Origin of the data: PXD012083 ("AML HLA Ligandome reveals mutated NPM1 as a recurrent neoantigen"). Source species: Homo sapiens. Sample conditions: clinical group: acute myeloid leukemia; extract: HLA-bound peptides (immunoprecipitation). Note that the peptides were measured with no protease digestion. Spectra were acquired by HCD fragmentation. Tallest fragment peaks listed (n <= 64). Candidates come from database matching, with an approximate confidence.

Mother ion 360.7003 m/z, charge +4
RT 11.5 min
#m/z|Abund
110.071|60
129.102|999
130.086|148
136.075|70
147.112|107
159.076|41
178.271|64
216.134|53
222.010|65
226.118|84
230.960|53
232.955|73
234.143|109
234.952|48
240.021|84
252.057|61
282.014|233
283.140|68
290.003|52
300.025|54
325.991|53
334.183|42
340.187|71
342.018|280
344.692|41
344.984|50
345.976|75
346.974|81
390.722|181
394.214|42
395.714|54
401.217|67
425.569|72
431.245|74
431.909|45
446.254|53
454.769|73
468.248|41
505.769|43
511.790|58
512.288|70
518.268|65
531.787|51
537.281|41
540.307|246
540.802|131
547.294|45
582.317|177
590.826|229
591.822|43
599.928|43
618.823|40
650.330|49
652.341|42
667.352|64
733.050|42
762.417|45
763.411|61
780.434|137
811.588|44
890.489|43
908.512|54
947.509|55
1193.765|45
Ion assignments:
* 129.102 = y1-H2O
* 130.086 = y1-NH3
* 136.075 = imm Y
* 147.112 = y1
* 216.134 = y2-H2O
* 234.143 = y2
* 334.183 = y5++
* 390.722 = y6++
* 394.214 = y10+++
* 401.217 = int KTGN
* 446.254 = y7-NH3++
* 454.769 = y7++
* 511.790 = y8++
* 512.288 = y8++ isotope
* 531.787 = y9-NH3++
* 540.307 = y9++
* 547.294 = int IRYN
* 582.317 = y10-NH3++
* 590.826 = y10++
* 650.330 = y5-NH3
* 667.352 = y5
* 762.417 = y6-H2O
* 763.411 = y6-NH3
* 780.434 = y6
Top candidate: MKTGNKIRYNSK 0.99
Chemical formula: C61H106N20O18S | Calculated mass: 1438.7715 Da | Mass error: +0.4 ppm | Intensity explained: 54% | Bonds covered: 8 of 11